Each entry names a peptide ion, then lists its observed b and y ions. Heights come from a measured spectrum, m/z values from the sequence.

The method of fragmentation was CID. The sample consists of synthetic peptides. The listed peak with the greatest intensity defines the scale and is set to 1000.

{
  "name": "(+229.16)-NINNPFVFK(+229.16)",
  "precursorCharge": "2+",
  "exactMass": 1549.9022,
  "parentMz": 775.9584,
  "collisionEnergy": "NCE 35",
  "mzs": [344.2131, 376.2757, 457.2972, 523.3442, 571.3401, 622.4125, 685.3831, 769.4810, 782.4358, 866.5338, 929.5042, 980.5767, 1028.5726, 1094.6196, 1175.6411, 1207.7036],
  "intensities": [270, 280, 210, 630, 270, 220, 790, 60, 40, 1000, 240, 270, 490, 460, 260, 180],
  "ion": ["b(1)+", "y(1)+", "b(2)+", "y(2)+", "b(3)+", "y(3)+", "b(4)+", "y(4)+", "b(5)+", "y(5)+", "b(6)+", "y(6)+", "b(7)+", "y(7)+", "b(8)+", "y(8)+"]
}

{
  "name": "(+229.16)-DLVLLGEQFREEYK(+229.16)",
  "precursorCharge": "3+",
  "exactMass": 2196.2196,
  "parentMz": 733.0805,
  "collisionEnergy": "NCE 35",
  "mzs": [345.1971, 376.2757, 458.2812, 477.2663, 539.3391, 550.8005, 557.3496, 614.8298, 668.3817, 670.4337, 679.3511, 700.9086, 707.8618, 764.4039, 765.4299, 783.5178, 797.4243, 820.9459, 829.9512, 840.5392, 870.4801, 911.4828, 927.0222, 953.5254, 969.5818, 1097.6404, 1244.7089, 1414.7164, 1529.8525, 1658.8951],
  "intensities": [409, 394, 348, 45, 485, 91, 576, 894, 424, 621, 151, 394, 530, 333, 136, 379, 409, 773, 545, 197, 606, 258, 1000, 30, 379, 136, 45, 45, 15, 15],
  "ion": ["b(1)+", "y(1)+", "b(2)+", "y(5)++", "y(2)+", "y(6)++", "b(3)+", "y(7)++", "y(3)+", "b(4)+", "y(8)++", "b(10)++", "y(9)++", "y(10)++", "b(11)++", "b(5)+", "y(4)+", "y(11)++", "b(12)++", "b(6)+", "y(12)++", "b(13)++", "y(13)++", "y(5)+", "b(7)+", "b(8)+", "b(9)+", "y(9)+", "b(11)+", "b(12)+"]
}

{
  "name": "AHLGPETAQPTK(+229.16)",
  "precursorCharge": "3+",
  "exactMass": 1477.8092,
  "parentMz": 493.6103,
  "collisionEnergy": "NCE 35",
  "mzs": [209.1033, 239.1653, 287.6917, 322.1874, 351.7210, 353.6796, 376.2757, 379.2088, 389.1981, 437.7634, 453.2274, 476.2616, 477.3234, 501.7538, 502.2847, 552.2776, 574.3762, 579.3218, 605.3042, 702.4348, 706.3519, 777.3890, 905.4476],
  "intensities": [20, 10, 530, 20, 90, 20, 70, 20, 220, 10, 1000, 110, 90, 10, 20, 30, 700, 10, 60, 20, 80, 120, 210],
  "ion": ["b(2)+", "y(2)++", "y(3)++", "b(3)+", "y(4)++", "b(7)++", "y(1)+", "b(4)+", "b(8)++", "y(6)++", "b(9)++", "b(5)+", "y(2)+", "b(10)++", "y(7)++", "b(11)++", "y(3)+", "y(9)++", "b(6)+", "y(4)+", "b(7)+", "b(8)+", "b(9)+"]
}

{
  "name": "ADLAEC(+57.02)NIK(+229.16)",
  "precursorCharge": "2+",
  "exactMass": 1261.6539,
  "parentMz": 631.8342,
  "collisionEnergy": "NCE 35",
  "mzs": [300.1554, 371.1925, 376.2757, 382.2203, 446.7416, 482.2602, 489.3598, 500.2351, 538.8022, 596.3157, 603.4027, 660.2657, 763.4333, 774.3087, 887.3928, 892.4760, 963.5131],
  "intensities": [89, 89, 1000, 22, 44, 144, 178, 178, 233, 44, 211, 100, 378, 67, 389, 278, 89],
  "ion": ["b(3)+", "b(4)+", "y(1)+", "y(4)++", "y(5)++", "y(6)++", "y(2)+", "b(5)+", "y(7)++", "y(8)++", "y(3)+", "b(6)+", "y(4)+", "b(7)+", "b(8)+", "y(5)+", "y(6)+"]
}

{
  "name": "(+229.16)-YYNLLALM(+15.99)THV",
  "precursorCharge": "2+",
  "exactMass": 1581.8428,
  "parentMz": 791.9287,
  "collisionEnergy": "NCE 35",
  "mzs": [255.1452, 344.1783, 356.1928, 393.2336, 400.7204, 457.2624, 503.2282, 514.2839, 556.2969, 616.3123, 670.3398, 687.3494, 733.3892, 800.4335, 896.5079, 913.5176, 967.5450, 1027.5604, 1080.6292, 1190.6238, 1227.6646, 1328.7122],
  "intensities": [190, 20, 170, 90, 20, 30, 160, 10, 90, 200, 250, 430, 830, 40, 770, 60, 1000, 50, 890, 90, 440, 480],
  "ion": ["y(2)+", "y(6)++", "y(3)+", "b(1)+", "y(7)++", "y(8)++", "y(4)+", "y(9)++", "b(2)+", "y(5)+", "b(3)+", "y(6)+", "b(10)++", "y(7)+", "b(5)+", "y(8)+", "b(6)+", "y(9)+", "b(7)+", "y(10)+", "b(8)+", "b(9)+"]
}

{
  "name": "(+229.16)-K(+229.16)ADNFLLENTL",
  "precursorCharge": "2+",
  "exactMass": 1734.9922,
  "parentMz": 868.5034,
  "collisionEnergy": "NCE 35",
  "mzs": [517.8054, 574.3474, 587.4281, 589.3192, 630.8895, 658.4652, 695.4108, 702.4033, 752.4322, 773.4922, 802.9561, 849.4716, 887.5351, 963.5146, 1034.6035, 1147.6876, 1149.5786, 1260.7716, 1389.8142, 1503.8572],
  "intensities": [360, 870, 90, 30, 650, 50, 1000, 30, 940, 620, 550, 20, 80, 40, 170, 350, 10, 290, 180, 20],
  "ion": ["b(5)++", "b(6)++", "b(1)+", "y(5)+", "b(7)++", "b(2)+", "b(8)++", "y(6)+", "b(9)++", "b(3)+", "b(10)++", "y(7)+", "b(4)+", "y(8)+", "b(5)+", "b(6)+", "y(10)+", "b(7)+", "b(8)+", "b(9)+"]
}

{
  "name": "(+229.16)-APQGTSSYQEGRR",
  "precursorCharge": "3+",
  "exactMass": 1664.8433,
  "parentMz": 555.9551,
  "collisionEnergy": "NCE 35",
  "mzs": [175.1190, 194.6244, 259.1457, 301.2073, 323.1750, 388.2415, 398.2601, 404.7067, 448.2227, 491.7387, 517.2841, 526.3187, 542.2625, 570.7733, 583.3401, 634.8026, 645.3427, 683.3289, 684.3878, 746.3731, 771.4199, 808.4060, 858.4518, 1021.5152, 1149.5737, 1278.6163],
  "intensities": [99, 111, 12, 309, 25, 62, 25, 86, 62, 37, 74, 247, 86, 62, 173, 25, 49, 1000, 383, 716, 99, 25, 111, 37, 12, 74],
  "ion": ["y(1)+", "y(3)++", "y(4)++", "b(1)+", "y(5)++", "y(3)+", "b(2)+", "y(6)++", "y(7)++", "y(8)++", "y(4)+", "b(3)+", "y(9)++", "y(10)++", "b(4)+", "y(11)++", "y(5)+", "y(12)++", "b(5)+", "b(12)++", "b(6)+", "y(6)+", "b(7)+", "b(8)+", "b(9)+", "b(10)+"]
}

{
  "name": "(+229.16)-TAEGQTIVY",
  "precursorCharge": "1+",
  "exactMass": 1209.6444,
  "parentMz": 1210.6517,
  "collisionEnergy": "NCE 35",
  "mzs": [402.2550, 531.2976, 588.3190, 716.3776, 817.4253, 930.5094, 1029.5778],
  "intensities": [30, 110, 40, 180, 380, 720, 1000],
  "ion": ["b(2)+", "b(3)+", "b(4)+", "b(5)+", "b(6)+", "b(7)+", "b(8)+"]
}